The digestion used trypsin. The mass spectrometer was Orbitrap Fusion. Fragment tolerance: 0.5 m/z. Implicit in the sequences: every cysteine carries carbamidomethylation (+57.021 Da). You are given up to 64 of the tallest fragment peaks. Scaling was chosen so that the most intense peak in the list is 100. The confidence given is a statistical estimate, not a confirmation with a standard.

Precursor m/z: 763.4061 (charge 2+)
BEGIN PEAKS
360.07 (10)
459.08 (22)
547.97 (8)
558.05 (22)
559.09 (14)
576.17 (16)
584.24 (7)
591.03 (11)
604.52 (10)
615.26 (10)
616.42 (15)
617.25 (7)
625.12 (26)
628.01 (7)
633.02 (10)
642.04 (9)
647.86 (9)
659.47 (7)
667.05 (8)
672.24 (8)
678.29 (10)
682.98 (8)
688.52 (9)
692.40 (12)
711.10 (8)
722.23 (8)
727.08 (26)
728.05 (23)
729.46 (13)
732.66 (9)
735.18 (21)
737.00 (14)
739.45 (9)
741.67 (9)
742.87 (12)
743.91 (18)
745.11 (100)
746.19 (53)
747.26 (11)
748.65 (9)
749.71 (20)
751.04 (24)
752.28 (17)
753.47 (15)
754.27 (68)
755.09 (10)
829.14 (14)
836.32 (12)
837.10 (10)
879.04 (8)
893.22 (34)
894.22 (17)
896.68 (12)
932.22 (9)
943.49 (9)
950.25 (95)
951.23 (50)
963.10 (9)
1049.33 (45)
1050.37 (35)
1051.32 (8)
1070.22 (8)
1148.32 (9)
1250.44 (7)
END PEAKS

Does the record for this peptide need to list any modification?
Modifications to report: none.

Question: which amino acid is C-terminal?
The residue is arginine (R).

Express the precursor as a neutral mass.
1524.798 Da, obtained as 2 × (m/z − 1.00728).

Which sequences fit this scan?
1) YLTVVGGTGDFLGAR [0.99]

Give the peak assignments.
b3-H2O = 360.07, b4-H2O = 459.08, b5 = 576.17, b6-H2O = 615.26, y13++ = 625.12, b7-H2O = 672.24, y6 = 678.29, y7 = 735.18, prec-H2O++ = 754.27, y8 = 836.32, y9 = 893.22, y9 13C = 894.22, y10 = 950.25, y10 13C = 951.23, y11 = 1049.33, y11 13C = 1050.37, y12 = 1148.32

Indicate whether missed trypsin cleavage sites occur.
It has none.

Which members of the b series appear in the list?
b5.